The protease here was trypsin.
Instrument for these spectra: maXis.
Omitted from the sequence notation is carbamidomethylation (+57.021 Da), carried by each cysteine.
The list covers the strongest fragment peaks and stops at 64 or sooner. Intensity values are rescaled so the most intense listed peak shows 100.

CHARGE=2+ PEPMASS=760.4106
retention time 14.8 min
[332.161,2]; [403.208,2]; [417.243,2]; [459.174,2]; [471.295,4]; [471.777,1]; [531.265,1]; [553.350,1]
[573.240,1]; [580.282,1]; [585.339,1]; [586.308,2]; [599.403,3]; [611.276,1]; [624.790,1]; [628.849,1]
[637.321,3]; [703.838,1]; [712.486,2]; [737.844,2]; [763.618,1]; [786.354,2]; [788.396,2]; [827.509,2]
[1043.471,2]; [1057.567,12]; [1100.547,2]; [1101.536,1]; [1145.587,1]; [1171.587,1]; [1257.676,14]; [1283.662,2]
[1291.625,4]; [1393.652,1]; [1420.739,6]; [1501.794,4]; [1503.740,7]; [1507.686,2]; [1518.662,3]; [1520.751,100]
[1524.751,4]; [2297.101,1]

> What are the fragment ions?
332.161: b3-H2O, 459.174: int LN(deam)DD, 471.295: y4, 471.777: y8²⁺, 599.403: y5, 712.486: y6, 827.509: y7, 1057.567: y9, 1257.676: y11, 1420.739: y12

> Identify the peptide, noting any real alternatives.
VYSLN(deam)DDLKPAKR
Confidence: 98%

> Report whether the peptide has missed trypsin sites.
The sequence shows 1: after K12.

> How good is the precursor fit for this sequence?
From the calculated m/z, 760.4094, an error of +1.6 ppm follows.